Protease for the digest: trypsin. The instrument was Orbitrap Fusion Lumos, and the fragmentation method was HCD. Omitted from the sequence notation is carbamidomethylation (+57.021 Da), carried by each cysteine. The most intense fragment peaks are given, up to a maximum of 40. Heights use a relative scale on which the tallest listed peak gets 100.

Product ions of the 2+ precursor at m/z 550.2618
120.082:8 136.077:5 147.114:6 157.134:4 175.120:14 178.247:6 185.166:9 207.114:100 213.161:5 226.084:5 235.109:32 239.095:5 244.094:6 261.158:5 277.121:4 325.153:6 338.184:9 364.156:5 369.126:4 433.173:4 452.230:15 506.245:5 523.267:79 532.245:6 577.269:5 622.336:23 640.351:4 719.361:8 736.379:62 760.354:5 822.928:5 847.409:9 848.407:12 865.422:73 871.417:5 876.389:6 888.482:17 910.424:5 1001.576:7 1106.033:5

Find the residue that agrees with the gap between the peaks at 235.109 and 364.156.
A residue mass of 129.043, that of glutamate (E), matches the observed gap of 129.047.

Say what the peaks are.
120.082 imm. F, 136.077 imm. Y, 175.120 y1, 207.114 a2, 226.084 int(EN-H2O), 235.109 b2, 244.094 int(EN), 277.121 int(FE), 338.184 y2, 364.156 b3, 452.230 y3, 506.245 y4-NH3, 523.267 y4, 577.269 b5, 622.336 y5, 736.379 y6, 847.409 y7-H2O, 865.422 y7

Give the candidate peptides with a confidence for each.
SFENVANYR (0.99)